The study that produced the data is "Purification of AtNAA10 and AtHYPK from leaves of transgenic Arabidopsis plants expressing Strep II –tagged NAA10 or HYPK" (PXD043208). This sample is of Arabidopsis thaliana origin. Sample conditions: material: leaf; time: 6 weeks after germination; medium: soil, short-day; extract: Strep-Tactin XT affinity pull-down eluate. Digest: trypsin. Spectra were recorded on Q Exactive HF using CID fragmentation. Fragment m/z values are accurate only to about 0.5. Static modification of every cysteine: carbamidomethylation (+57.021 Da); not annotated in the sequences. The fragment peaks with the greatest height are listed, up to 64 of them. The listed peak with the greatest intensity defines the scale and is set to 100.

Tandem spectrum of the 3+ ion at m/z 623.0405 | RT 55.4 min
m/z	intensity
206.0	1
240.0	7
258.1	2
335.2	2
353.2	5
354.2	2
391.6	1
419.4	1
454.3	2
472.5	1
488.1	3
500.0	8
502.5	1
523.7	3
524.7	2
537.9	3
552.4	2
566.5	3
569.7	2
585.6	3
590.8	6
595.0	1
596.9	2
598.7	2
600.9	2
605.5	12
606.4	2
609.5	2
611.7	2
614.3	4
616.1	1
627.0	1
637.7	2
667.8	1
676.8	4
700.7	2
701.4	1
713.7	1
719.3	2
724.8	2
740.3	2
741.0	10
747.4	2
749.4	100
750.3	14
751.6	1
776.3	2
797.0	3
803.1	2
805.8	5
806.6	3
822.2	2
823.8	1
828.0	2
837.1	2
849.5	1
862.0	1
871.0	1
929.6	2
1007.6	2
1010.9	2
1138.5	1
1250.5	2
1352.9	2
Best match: [Acetyl]-GASLPPKEANLFKLIVK (confident)
Modifications: acetylation on the N-terminus
Precursor error: +1.0 ppm
Explained intensity: 52%
Organism: Arabidopsis thaliana
Precursor neutral mass: 1866.100 Da
Identified fragments: 240.0 [b3-H2O]; 258.1 [b3]; 353.2 [b4-H2O]; 354.2 [b4-H2O isotope]; 488.1 [y8 2+]; 500.0 [y13 3+]; 523.7 [y9 2+]; 566.5 [y15 3+]; 700.7 [y12 2+]; 749.4 [y13 2+]; 805.8 [y14 2+]